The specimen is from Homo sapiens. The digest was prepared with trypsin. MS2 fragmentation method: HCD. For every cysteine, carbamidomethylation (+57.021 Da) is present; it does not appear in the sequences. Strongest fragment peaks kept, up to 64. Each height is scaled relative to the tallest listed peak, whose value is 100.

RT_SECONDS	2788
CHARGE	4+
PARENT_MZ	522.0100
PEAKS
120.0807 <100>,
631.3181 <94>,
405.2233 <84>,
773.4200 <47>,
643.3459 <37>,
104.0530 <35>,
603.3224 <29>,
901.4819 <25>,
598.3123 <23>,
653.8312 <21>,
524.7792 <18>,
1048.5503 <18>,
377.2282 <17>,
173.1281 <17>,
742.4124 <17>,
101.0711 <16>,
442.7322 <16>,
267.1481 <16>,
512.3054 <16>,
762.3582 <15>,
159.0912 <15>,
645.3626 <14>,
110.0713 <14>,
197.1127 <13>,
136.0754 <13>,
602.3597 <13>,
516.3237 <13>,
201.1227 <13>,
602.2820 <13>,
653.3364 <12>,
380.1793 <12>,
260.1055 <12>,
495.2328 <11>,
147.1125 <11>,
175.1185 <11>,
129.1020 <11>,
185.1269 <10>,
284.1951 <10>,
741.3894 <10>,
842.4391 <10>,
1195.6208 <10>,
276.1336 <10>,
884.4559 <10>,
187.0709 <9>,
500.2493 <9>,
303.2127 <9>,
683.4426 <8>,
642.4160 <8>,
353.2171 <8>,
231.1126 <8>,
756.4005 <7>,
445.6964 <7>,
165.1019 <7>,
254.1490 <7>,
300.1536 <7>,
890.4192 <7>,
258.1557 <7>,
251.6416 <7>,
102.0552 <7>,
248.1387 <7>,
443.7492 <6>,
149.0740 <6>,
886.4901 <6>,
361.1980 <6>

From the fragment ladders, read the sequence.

Precursor: m/z 522.0100; charge: 4+; neutral mass: 2084.011 Da.

y series, C-terminal end first, starting from the mass of water plus a proton (19.018):
y1 147.1125: +128.0947 = K
y2 303.2127: +156.1002 = R
y4 516.3237: +213.1110 = a gap (could be G + R, or N + V, in either order)
y5 645.3626: +129.0389 = E
y6 773.4200: +128.0574 = Q
y7 901.4819: +128.0619 = Q
y8 1048.5503: +147.0684 = F
y9 1195.6208: +147.0705 = F
Gap from the last y ion to MH+: 889.40 = a gap, left open

Reading the b ions from the N-terminus, with a proton (1.007) as the start:
b2 258.1557: +257.1484 = a gap (could be E + K, or R + T, in either order)
b3 405.2233: +147.0676 = F
b5 631.3181: +226.0948 = a gap (could be E + P, in either order)
b6 762.3582: +131.0401 = M
b7 890.4192: +128.0610 = Q

Partial sequence: [gap 257.1484]F[gap 226.0948]MQFFQQE[gap 213.1110]RK.

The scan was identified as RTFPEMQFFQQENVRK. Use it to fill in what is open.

257.1484 Da is RT, whose residues add up to 257.149.
226.0948 Da is PE, whose residues add up to 226.095.
213.1110 Da is NV, whose residues add up to 213.111.
Whole peptide: calculated 2084.026 Da, measured 2084.011.

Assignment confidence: good
Labelled peaks: 120.0807 is immonium F; 631.3181 is b5; 405.2233 is b3; 773.4200 is y6; 104.0530 is immonium M; 603.3224 is a5; 901.4819 is y7; 598.3123 is y9^2+; 653.8312 is y10-NH3^2+; 524.7792 is y8^2+; 1048.5503 is y8; 377.2282 is a3; 101.0711 is immonium Q; 442.7322 is y7-NH3^2+; 762.3582 is b6; 645.3626 is y5; 516.3237 is y4; 653.3364 is y10-H2O^2+; 260.1055 is internal MQ; 147.1125 is y1; 129.1020 is y1-H2O; 1195.6208 is y9; 276.1336 is internal QF; 884.4559 is y7-NH3; 303.2127 is y2; 756.4005 is y6-NH3; 890.4192 is b7; 258.1557 is b2; 251.6416 is b4^2+; 102.0552 is immonium E; 248.1387 is internal QF-CO